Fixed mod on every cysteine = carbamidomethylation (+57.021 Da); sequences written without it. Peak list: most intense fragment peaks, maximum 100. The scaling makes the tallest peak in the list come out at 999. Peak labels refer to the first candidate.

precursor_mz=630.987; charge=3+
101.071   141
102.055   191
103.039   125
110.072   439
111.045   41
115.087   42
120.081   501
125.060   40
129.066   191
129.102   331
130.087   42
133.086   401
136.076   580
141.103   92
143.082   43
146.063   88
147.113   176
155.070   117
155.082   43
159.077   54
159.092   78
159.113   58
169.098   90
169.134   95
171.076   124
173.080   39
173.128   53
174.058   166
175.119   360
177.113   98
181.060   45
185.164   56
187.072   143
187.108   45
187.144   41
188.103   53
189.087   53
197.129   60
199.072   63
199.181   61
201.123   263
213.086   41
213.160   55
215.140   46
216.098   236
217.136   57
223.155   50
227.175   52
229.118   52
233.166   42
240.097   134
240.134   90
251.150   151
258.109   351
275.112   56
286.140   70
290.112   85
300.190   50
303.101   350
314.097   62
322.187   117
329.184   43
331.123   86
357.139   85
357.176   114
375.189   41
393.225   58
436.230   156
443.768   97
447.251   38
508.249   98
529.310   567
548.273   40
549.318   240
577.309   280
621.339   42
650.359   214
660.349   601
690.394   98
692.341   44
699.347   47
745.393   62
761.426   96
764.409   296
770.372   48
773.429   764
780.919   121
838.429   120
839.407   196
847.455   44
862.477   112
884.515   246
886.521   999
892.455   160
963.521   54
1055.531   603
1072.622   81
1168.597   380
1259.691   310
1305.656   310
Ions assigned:
  1055.531 y8
  136.076 Imm-Y
  120.081 Imm-F
  110.072 Imm-H
  1168.597 y9
  175.119 y1
  258.109 DAA internal
  1305.656 y10
  764.409 y6
  549.318 y4
  216.098 b2
  650.359 y5
  892.455 y7
  436.230 y3
  101.071 Imm-Q
  780.919 y13 2+
  838.429 y14 2+
  322.187 y2
  331.123 b3
  199.072 b2-NH3
  745.393 y12 2+
  314.097 b3-NH3
  393.225 AALH internal
  188.103 a2
  329.184 NTL internal
Suggested sequence: TNDAALHLYQNTLNFR, firm
Mods: none | Molecular formula: C83H127N25O26 | Intensity explained: 36% | Bonds covered: 13 of 15 | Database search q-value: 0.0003 | Precursor neutral mass: 1889.939 Da | Stretches of unproven order: T1-N2, A5-L6

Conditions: The sample under study is from Trypanosoma brucei. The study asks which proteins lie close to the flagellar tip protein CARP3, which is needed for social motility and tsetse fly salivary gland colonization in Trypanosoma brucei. Sample details: material: cells; time: bloodstream form. enzyme=trypsin. The experiment used Q Exactive as its mass spectrometer. These are deconvoluted peaks, so an ion of higher charge, the precursor included, can appear at its 1+ m/z.